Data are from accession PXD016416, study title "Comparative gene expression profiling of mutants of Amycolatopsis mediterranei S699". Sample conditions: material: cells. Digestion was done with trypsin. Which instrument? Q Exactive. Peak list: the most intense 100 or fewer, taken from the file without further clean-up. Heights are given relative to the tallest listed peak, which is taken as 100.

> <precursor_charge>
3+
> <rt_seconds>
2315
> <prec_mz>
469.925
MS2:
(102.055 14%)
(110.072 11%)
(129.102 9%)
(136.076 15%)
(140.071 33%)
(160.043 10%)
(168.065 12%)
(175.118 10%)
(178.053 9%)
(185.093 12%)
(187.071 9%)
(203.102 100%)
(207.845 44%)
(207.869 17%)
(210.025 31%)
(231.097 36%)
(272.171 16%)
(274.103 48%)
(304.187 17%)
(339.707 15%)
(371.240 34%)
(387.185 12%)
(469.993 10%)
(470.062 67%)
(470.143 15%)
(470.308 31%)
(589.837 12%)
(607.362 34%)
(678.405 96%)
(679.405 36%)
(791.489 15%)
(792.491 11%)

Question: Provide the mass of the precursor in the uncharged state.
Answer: Take the m/z, subtract 1.00728, multiply what remains by 3, and you get 1406.753 Da.

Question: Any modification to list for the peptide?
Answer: None.

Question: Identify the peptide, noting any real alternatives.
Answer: TESGELIAHVVPR - 99%

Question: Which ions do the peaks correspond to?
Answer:
175.118 → y1
272.171 → y2
371.240 → y3
607.362 → y5
304.187 → y5++
678.405 → y6
339.707 → y6++
791.489 → y7
231.097 → b2
203.102 → a2
187.071 → int. GE
274.103 → int. ESG
387.185 → int. SGEL
102.055 → Imm-E
110.072 → Imm-H
679.405 → y6 M+1
792.491 → y7 M+1

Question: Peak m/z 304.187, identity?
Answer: mz=304.187; ion=y5++; description=the last 5 residues (HVVPR), charge 2+